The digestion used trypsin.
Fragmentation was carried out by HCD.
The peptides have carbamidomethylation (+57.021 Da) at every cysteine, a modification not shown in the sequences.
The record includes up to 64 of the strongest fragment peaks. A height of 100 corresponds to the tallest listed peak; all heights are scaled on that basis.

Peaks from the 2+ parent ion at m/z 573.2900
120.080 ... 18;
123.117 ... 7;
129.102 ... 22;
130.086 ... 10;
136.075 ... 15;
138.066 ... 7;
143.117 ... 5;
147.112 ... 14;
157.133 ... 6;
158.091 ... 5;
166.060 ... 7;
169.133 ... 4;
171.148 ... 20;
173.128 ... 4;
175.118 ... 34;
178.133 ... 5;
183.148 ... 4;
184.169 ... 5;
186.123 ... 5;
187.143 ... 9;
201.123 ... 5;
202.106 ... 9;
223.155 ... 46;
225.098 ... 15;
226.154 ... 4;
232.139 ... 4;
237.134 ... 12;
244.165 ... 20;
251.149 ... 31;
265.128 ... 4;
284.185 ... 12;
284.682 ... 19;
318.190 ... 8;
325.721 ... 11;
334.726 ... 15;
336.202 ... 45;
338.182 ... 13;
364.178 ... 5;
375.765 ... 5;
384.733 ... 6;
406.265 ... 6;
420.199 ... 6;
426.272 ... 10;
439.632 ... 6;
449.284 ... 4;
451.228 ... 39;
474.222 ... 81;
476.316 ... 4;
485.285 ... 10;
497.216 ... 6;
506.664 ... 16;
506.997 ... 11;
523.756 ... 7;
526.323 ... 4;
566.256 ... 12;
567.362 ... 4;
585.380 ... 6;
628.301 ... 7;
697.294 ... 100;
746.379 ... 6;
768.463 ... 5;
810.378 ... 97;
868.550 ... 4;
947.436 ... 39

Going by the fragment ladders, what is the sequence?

Given a precursor m/z of 573.2900 and a charge of 2+, the neutral mass equals 1144.565 Da.

y ladder (C-terminus first), start = water + proton (19.018):
y1 175.118: +156.100 = R
y3 451.228: +276.110 = possibly E + F (order not shown)
y4 566.256: +115.028 = D
y5 697.294: +131.038 = M
y6 810.378: +113.084 = L/I
y7 947.436: +137.058 = H
Delta (MH+ - last y): 198.14 = perhaps V + V

The b series goes from the N-terminus, and its starting value is a proton (1.007):
b? 336.202: +335.195 = a gap, not read here
b? 449.284: +113.082 = L/I

From these steps alone: <198.14>HLMD<276.110>R. Leu and Ile weigh the same, so both are written L.

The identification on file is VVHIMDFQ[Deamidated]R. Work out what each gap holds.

The gap of 198.14 is VV, calculated 198.137.
The gap of 276.110 is FQ[Deamidated], calculated 276.111.
Calculated mass 1144.570 Da; observed 1144.565 Da.

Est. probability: 99%
Ion assignments:
m/z 175.118: y1
m/z 451.228: y3
m/z 566.256: y4
m/z 697.294: y5
m/z 810.378: y6
m/z 947.436: y7
m/z 474.222: y7^2
m/z 523.756: y8^2
m/z 336.202: b3
m/z 449.284: b4
m/z 158.091: y1-17
m/z 318.190: b3-18
m/z 171.148: a2
m/z 223.155: internal HI-28
m/z 237.134: internal VH
m/z 251.149: internal HI
m/z 497.216: internal HIMD
m/z 120.080: imm. F